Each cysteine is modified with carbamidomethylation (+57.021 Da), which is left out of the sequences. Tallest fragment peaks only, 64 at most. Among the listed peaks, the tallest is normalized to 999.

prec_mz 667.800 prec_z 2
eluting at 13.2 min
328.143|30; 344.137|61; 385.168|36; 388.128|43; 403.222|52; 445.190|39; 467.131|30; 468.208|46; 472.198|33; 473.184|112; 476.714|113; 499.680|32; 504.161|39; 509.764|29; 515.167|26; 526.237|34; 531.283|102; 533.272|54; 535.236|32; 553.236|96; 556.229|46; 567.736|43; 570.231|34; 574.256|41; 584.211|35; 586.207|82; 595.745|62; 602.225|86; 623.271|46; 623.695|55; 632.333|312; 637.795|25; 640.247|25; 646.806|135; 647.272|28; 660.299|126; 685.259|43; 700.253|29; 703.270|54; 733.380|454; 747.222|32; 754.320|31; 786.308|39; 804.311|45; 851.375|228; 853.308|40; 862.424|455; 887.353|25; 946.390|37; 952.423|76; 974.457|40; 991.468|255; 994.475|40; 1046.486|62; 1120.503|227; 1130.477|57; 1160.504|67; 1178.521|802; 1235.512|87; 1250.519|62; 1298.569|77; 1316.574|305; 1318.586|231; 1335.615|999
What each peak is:
862.424,y7
733.380,y6
632.333,y5
991.468,y8
1120.503,y9
473.184,b4
531.283,y4
1235.512,y10
602.225,b5
1160.504,b10
344.137,b3
703.270,b6
403.222,y3
804.311,b7
685.259,b6-H2O
445.190,a4
786.308,b7-H2O
584.211,b5-H2O
Possible sequences:
#1 VDEEETTQLDR (0.99)
Formula: C53H87N15O25
Calculated mass: 1333.5998 Da
Matched intensity: 35%
Protein: Uncharacterized protein (PDIGIT_LOCUS12934, A0A9W4XT77)
Residues: 204-214
Protein's organism: Periconia digitata
Stretches of unproven order: L9-D10
Another precursor seems to contribute: GTPETPQCGFSR, charge 2, m/z 668.79; its peaks: b4 385.168, y6 754.320, y7 851.375, y8 952.423, y10 1178.521

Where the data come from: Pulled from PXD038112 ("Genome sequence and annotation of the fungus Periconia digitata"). organism=Periconia digitata. Recorded for this sample: strain: Y3 (CNCM I-4278); material: mycelium. The protein sample was treated with trypsin for digestion. Acquisition instrument: timsTOF Pro.